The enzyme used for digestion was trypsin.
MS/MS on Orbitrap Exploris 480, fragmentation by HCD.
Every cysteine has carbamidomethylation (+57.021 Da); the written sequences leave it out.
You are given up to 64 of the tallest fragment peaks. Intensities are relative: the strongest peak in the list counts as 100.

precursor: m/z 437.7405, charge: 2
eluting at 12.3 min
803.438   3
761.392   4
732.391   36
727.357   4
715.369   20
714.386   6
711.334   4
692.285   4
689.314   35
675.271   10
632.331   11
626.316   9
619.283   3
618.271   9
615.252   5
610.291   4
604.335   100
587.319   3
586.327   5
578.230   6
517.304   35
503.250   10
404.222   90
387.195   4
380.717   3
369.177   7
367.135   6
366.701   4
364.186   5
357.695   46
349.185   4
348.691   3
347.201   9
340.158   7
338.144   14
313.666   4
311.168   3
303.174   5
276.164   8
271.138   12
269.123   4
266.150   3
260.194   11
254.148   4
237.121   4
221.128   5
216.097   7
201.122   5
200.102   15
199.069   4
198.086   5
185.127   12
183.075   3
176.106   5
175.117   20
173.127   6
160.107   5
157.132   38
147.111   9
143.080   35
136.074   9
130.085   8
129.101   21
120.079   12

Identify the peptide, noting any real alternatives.
AAQSLGATR
Match probability: 99%
Could also be: none found

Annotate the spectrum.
{"y6": 604.335, "y4": 404.222, "y7-H2O²⁺": 357.695, "y7": 732.391, "b2": 143.080, "y5": 517.304, "y7-NH3": 715.369, "y1": 175.117, "internal AQ": 200.102, "b3": 271.138, "y3": 347.201, "y2": 276.164, "b4-H2O": 340.158, "internal QS": 216.097, "y7-H2O": 714.386, "internal SL-CO": 173.127, "internal SL": 201.122, "internal QS-H2O": 198.086, "y6-H2O": 586.327, "y4-NH3": 387.195, "y7²⁺": 366.701, "y8": 803.438}

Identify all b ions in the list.
b2 and b3.

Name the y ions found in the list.
y1, y2, y3, y4, y5, y6, y7 and y8.

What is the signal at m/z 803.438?
Assignment for m/z 803.438: y8, i.e. the last 8 residues (AQSLGATR), charge 1+.